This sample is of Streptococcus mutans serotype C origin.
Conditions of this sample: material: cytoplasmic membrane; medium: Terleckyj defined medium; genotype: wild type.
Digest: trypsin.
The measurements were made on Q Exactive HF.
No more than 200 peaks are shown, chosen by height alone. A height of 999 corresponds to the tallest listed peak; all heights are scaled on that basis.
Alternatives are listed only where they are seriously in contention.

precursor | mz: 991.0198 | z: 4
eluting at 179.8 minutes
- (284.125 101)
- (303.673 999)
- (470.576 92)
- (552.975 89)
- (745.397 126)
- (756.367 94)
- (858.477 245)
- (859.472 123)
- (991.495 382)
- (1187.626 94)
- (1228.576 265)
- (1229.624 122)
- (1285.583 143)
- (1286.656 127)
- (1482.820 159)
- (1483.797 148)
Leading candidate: LASDHISFEEVGPELAIESIVELPVVETVIEDNLVR
Estimated confidence: tentative
Peaks accounted for:
- internal GPE, 284.125
- y6+, 745.397
- b14++, 756.367
- y7+, 858.477
- y10+, 1187.626
- b11+, 1228.576
- b12+, 1285.583
- y13+, 1482.820